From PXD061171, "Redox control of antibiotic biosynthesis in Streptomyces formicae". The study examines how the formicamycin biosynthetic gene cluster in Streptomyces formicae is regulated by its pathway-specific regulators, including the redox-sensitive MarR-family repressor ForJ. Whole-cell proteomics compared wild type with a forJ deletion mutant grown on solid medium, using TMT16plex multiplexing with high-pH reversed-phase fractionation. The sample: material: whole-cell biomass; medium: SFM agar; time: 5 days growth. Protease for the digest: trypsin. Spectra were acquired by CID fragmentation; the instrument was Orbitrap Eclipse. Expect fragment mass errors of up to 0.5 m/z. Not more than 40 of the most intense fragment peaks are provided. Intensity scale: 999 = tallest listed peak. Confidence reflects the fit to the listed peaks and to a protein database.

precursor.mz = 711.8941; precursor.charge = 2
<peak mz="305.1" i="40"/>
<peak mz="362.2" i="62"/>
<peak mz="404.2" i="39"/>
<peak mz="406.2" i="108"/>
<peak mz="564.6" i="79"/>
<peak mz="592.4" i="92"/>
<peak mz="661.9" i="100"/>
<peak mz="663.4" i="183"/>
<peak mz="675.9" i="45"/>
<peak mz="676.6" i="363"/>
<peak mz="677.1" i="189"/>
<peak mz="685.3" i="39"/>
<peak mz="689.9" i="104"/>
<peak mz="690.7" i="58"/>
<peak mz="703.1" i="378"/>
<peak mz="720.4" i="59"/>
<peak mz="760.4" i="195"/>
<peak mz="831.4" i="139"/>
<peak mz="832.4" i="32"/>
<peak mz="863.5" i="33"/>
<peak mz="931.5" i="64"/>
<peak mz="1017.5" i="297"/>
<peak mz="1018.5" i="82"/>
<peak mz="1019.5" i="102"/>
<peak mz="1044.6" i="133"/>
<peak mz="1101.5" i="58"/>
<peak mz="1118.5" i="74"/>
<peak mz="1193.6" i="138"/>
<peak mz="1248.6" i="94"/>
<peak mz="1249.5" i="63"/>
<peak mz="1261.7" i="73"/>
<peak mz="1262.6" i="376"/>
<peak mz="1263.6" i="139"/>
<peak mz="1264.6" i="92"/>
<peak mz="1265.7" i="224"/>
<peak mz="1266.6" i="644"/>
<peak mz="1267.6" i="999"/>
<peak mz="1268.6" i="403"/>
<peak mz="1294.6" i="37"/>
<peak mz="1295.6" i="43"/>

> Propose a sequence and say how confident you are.
#1 (tmtpro)-TWAGPNIGFR, 0.99

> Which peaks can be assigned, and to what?
760.4 (y7); 831.4 (y8); 1017.5 (y9); 406.2 (b1); 592.4 (b2); 663.4 (b3); 720.4 (b4); 931.5 (b6); 1044.6 (b7); 1101.5 (b8); 1248.6 (b9); 305.1 (y2-17); 362.2 (y3-17); 685.3 (y6-18); 703.1 (prec-18^2+); 832.4 (y8 isotope); 1018.5 (y9 isotope); 1249.5 (b9 isotope)

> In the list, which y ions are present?
y7, y8 and y9.

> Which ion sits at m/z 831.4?
That peak, m/z 831.4, is y8: the last 8 residues (AGPNIGFR), charge 1+.